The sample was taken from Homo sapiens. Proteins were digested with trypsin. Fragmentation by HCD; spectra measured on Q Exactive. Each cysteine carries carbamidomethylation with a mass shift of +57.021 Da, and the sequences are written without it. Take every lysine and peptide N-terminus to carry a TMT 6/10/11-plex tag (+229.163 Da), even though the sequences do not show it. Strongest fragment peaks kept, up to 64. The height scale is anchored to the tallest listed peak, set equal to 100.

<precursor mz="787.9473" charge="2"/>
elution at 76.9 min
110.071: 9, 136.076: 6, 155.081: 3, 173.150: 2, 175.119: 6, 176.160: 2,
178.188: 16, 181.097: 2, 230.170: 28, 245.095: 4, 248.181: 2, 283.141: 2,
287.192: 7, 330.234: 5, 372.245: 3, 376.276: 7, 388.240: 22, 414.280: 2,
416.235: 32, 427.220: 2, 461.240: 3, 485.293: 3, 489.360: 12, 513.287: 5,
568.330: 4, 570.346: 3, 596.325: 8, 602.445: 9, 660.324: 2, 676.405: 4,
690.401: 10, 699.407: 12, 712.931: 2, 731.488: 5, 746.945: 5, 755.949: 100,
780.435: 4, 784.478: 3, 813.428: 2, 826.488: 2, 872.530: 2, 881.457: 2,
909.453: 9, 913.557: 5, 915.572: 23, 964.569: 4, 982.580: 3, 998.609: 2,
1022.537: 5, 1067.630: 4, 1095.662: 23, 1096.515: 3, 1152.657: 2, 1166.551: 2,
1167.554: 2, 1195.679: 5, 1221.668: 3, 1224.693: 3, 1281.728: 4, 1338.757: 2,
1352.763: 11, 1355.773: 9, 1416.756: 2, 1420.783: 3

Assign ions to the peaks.
489.36 y2, 602.45 y3, 731.49 y4, 915.57 y6, 287.19 b1, 416.24 b2, 513.29 b3, 660.32 b4, 998.61 y7-CH4SO, 1095.66 y8-CH4SO, 596.33 b4-CH4SO, 909.45 b7-CH4SO, 1022.54 b8-CH4SO, 388.24 a2, 485.29 a3, 755.95 prec-CH4SO++, 427.22 internal PSEL, 784.48 internal PSELK, 230.17 cleaved tag

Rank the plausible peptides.
1) GEPM[+15.9949]PSELKL (near certain)

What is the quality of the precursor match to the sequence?
theoretical_mz=787.9468; error=+0.6 ppm.

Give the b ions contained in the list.
b1, b2, b3 and b4.

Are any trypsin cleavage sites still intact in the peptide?
1, located after K9.